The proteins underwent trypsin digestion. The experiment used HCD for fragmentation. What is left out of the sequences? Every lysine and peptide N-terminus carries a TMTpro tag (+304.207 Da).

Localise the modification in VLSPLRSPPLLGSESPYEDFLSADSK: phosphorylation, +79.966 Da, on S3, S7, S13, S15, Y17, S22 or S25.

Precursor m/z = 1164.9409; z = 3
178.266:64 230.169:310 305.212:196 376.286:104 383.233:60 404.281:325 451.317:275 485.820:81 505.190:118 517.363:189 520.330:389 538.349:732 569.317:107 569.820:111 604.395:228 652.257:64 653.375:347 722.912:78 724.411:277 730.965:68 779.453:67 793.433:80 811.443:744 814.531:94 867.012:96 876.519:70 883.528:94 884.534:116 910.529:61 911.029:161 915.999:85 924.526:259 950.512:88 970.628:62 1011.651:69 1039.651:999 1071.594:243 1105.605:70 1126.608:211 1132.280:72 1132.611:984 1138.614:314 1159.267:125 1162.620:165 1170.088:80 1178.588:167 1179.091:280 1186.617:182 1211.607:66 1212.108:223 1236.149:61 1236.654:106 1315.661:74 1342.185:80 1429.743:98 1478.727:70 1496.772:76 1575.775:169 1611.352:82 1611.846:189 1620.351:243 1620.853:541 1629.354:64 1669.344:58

For b6^2+ at 485.820, b3 at 604.395 and b5 at 814.531, S7 gives a match and placement on S3 gives none. Localization to S7 is in line with b7^2+ at 569.317, b10^2+ at 722.912 and y19^2+ at 1178.588; localization to S13 is not. With the modification on S7 there is a fit to b7^2+ at 569.317, b14^2+ at 915.999 and y19^2+ at 1178.588; with it on S15 there is not. The modification is placed on S7, which gives VLSPLRS[Phospho]PPLLGSESPYEDFLSADSK.

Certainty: 0.99
Peaks accounted for: cleaved tag (305.21), a1 (376.29), b1 (404.28), y1 (451.32), b6^2+ (485.82), internal PYED (505.19), b2 (517.36), b7-H3PO4^2+ (520.33), y2 (538.35), b7^2+ (569.32), b7^2+ isotope (569.82), b3 (604.40), internal PYEDF (652.26), y3 (653.38), b10^2+ (722.91), y4 (724.41), b11^2+ (779.45), y5-H2O (793.43), y5 (811.44), b5 (814.53), b14-H3PO4^2+ (867.01), b15-H3PO4^2+ (910.53), b14^2+ (916.00), y6 (924.53), b15-H2O^2+ (950.51), b6 (970.63), b7-H3PO4 (1039.65), y7 (1071.59), precursor-H3PO4^3+ (1132.28), precursor-NH3^3+ (1159.27), b19-H3PO4^2+ (1162.62), y19^2+ (1178.59), y19^2+ isotope (1179.09), y8 (1186.62), b19^2+ (1211.61), b20-H3PO4^2+ (1236.15), b20-H3PO4^2+ isotope (1236.65), y9 (1315.66), y10 (1478.73), y11 (1575.78)